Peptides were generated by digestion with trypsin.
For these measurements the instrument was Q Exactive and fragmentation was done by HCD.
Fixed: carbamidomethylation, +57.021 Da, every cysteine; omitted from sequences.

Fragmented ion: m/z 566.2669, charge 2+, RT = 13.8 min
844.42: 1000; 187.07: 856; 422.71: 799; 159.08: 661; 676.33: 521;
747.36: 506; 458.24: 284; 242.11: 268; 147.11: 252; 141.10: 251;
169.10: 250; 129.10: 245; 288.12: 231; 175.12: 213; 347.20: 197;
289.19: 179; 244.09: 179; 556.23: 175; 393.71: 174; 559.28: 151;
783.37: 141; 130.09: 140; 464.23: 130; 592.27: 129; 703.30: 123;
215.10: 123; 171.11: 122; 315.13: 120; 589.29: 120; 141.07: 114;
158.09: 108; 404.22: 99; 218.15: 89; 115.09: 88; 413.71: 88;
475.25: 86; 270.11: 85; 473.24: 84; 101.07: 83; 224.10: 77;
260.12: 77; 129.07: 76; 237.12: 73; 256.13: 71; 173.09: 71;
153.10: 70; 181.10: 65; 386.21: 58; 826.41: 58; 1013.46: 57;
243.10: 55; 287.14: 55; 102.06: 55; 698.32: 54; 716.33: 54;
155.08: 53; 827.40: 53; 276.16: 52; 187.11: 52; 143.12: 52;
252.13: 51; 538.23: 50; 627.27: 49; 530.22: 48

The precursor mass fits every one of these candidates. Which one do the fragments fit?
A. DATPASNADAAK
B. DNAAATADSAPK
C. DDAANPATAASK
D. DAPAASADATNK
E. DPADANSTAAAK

A: DATPASNADAAK.

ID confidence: 99%
What each peak is: y1-H2O at 129.10 | y1-NH3 at 130.09 | int(PA-CO) at 141.10 | y1 at 147.11 | int(AT-H2O) at 155.08 | a2 at 159.08 | int(PA) at 169.10 | int(AT) at 173.09 | b2 at 187.07 | y2 at 218.15 | int(PAS) at 256.13 | a3 at 260.12 | b3-H2O at 270.11 | b3 at 288.12 | y3 at 289.19 | y4-H2O at 386.21 | y4 at 404.22 | y9-H2O++ at 413.71 | y9++ at 422.71 | y10-H2O++ at 464.23 | y10++ at 473.24 | y5 at 475.25 | int(PASNAD) at 556.23 | y6 at 589.29 | y7 at 676.33 | y8 at 747.36 | y9-H2O at 826.41 | y9-NH3 at 827.40 | y9 at 844.42